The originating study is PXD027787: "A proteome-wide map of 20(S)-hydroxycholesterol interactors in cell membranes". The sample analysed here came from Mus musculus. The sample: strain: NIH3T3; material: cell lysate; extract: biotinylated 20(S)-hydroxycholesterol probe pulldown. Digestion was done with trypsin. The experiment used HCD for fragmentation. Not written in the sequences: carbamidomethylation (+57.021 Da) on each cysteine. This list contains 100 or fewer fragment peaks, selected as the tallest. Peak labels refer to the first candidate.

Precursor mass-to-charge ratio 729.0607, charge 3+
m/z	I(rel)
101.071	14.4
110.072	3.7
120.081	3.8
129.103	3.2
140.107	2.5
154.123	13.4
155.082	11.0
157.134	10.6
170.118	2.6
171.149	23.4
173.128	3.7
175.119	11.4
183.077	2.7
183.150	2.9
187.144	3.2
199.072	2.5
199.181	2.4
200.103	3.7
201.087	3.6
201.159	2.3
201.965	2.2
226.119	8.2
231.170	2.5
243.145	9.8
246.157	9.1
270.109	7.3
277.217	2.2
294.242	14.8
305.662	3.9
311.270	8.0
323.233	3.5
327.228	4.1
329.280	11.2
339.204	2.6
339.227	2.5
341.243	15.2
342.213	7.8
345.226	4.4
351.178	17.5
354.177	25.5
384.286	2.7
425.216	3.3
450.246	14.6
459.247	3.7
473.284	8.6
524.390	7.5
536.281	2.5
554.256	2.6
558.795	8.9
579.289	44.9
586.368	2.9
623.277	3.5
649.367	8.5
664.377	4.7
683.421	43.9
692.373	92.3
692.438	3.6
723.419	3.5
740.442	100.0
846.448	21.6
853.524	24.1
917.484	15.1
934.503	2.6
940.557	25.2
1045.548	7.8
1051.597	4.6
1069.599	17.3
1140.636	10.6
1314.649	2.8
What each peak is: 101.071 is Imm-Q | 110.072 is Imm-H | 155.082 is int. PG | 175.119 is y1 | 183.077 is int. AE-H2O | 200.103 is int. AQ | 201.087 is int. AE | 226.119 is int. PGA | 246.157 is y2 | 339.204 is int. PLQ | 342.213 is y6++ | 345.226 is y3 | 351.178 is b3 | 354.177 is int. PGAQ | 425.216 is int. PGAQA | 450.246 is b4 | 459.247 is b9++ | 473.284 is y4 | 554.256 is int. PGAQAE | 558.795 is b11++ | 579.289 is b5 | 586.368 is y5 | 664.377 is a6 | 683.421 is y6 | 692.373 is b6 | 723.419 is y7-NH3 | 740.442 is y7 | 846.448 is b8 | 853.524 is y8 | 917.484 is b9 | 940.557 is y9 | 1045.548 is b10 | 1051.597 is y10-H2O | 1069.599 is y10 | 1140.636 is y11 | 1314.649 is b13-H2O
Interpretation: (+43.01)-GIHVEIPGAQAESLGPLQVAR, 90%
Chemical formula: C95H157N29O30
Calculated monoisotopic mass: 2184.1651 Da
Precursor error: -2.2 ppm
Share of listed intensity explained: 75%
Backbone bonds with an ion: 17 of 20
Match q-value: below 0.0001
Order taken from the database: G1-H3, P7-G8